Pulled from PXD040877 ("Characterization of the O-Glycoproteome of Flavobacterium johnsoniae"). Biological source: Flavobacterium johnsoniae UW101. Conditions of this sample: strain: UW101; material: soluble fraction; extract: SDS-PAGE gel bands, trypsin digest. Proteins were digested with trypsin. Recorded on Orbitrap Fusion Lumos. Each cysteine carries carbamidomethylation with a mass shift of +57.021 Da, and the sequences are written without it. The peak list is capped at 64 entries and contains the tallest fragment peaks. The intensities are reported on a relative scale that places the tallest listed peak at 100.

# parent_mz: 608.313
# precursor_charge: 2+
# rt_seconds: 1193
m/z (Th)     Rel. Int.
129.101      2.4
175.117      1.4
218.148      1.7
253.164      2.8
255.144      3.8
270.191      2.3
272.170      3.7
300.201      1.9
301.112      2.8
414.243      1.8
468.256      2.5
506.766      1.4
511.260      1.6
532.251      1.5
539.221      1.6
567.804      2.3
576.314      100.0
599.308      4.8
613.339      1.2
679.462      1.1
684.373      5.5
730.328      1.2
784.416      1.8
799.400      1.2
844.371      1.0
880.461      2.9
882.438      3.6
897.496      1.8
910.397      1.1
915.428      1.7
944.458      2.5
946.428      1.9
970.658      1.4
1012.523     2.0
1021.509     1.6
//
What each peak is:
  175.117 y1 +R
  272.170 y2 +P
  613.339 y5 +INN
  684.373 y6 +A
  799.400 y7 +N(deam)
  946.428 y8 +M(ox)
  270.191 b2 +IR
  532.251 b4 +M(ox)N(deam)
  944.458 b8
  255.144 y2-NH3
  882.438 y8-CH4SO
  253.164 b2-NH3
  468.256 b4-CH4SO
  880.461 b8-CH4SO
  576.314 precursor-CH4SO++
  599.308 precursor-H2O++
Candidate peptides:
1. IRM(ox)N(deam)AINNPR, probability 0.99
Modified residues: oxidation on M3 and deamidation on N4
Theoretical neutral mass: 1214.6190 Da
Matched intensity: 82%
Cleavages seen: 6 of 9
Source protein: Fused isobutyryl-CoA mutase (icmF, A5FHG1)
Species: Flavobacterium johnsoniae
Precursor neutral mass: 1214.611 Da
Order not fixed by the main ion series: I1-R2, I6-N8